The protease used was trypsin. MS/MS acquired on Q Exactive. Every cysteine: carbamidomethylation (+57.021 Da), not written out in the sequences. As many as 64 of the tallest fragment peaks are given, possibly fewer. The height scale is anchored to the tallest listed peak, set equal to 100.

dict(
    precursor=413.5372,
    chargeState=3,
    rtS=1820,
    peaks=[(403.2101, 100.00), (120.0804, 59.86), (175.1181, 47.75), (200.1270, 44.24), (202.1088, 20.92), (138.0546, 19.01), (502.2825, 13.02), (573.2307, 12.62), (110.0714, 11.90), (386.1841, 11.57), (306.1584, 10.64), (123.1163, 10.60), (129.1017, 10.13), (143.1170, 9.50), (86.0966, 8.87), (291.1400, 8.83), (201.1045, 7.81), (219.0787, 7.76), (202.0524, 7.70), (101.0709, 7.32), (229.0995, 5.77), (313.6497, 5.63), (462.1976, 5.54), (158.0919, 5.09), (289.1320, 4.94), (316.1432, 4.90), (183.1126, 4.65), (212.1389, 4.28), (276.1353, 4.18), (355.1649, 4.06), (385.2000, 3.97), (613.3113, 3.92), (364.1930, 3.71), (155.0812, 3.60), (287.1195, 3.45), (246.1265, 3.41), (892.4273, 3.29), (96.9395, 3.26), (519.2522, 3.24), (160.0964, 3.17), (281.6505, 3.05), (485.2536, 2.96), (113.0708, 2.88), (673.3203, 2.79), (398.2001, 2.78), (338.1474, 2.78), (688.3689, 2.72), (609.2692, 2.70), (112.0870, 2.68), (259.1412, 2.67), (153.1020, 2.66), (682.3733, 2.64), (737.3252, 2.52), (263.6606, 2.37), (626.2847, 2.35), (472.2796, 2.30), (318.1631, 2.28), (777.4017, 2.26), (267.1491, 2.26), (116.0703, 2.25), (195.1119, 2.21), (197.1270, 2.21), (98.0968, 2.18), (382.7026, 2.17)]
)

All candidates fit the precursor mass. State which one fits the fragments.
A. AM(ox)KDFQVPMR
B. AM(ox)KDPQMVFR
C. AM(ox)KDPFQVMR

Which one? A, AM(ox)KDFQVPMR. Matched b and y ions per candidate: 11 for A, 5 for B and 7 for C.

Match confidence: 99%
Fragment matches:
y1: 175.1181
y2: 306.1584
y3: 403.2101
y3 2+: 202.1088
y4: 502.2825
y6: 777.4017
y7: 892.4273
b2: 219.0787
b4: 462.1976
b5: 609.2692
b6: 737.3252
y1-NH3: 158.0919
y2-NH3: 289.1320
y3-H2O: 385.2000
y3-NH3: 386.1841
y4-NH3: 485.2536
y5-NH3: 613.3113
b2-CH4SO: 155.0812
b4-CH4SO: 398.2001
int VP: 197.1270
int PM-CO: 201.1045
int PM: 229.0995
int M(ox)K: 276.1353
int KDFQ: 519.2522
immonium Q: 101.0709
immonium R-NH3: 112.0870
immonium F: 120.0804